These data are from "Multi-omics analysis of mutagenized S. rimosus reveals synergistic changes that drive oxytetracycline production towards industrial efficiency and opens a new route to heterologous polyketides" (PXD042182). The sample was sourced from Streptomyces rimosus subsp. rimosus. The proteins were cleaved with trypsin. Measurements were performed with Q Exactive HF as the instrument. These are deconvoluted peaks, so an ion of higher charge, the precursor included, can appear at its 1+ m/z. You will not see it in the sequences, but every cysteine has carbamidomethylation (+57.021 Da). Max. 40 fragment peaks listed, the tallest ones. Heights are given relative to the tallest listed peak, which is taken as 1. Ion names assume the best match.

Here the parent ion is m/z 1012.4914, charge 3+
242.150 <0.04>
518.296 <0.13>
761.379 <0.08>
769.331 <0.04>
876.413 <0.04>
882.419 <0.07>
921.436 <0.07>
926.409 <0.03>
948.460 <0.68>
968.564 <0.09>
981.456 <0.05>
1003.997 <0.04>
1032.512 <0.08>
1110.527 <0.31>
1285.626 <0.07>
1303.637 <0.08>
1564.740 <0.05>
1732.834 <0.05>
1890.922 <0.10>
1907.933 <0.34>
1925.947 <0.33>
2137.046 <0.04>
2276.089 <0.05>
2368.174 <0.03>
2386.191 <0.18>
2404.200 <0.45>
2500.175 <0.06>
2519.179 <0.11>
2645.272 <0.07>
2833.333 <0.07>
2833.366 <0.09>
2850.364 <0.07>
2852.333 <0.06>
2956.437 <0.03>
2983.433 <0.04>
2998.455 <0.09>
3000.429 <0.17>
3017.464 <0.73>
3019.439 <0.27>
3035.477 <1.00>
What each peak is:
518.296 → y(4)
761.379 → y(6) +QD
876.413 → y(7) +D
1032.512 → y(8) +R
1303.637 → y(10) +RD
1925.947 → y(16)
2404.200 → y(20)
242.150 → b(3) +AIG
769.331 → b(8)
882.419 → b(9) +L
1110.527 → b(11) +LD
1732.834 → b(17)
1285.626 → y(10)-H2O
1907.933 → y(16)-H2O
2137.046 → y(18)-NH3
2386.191 → y(20)-H2O
2645.272 → y(23)-H2O
2833.333 → y(25)-H2O
2500.175 → b(23)-H2O
3035.477 → prec
Best match: AIGMGSDHLLDHLLSGDRDRDQDETIR
ID confidence: 90%
Theoretical neutral mass: 3034.4527 Da | Error: -0.1 ppm | Intensity explained: 55% | Precursor neutral mass: 3034.452 Da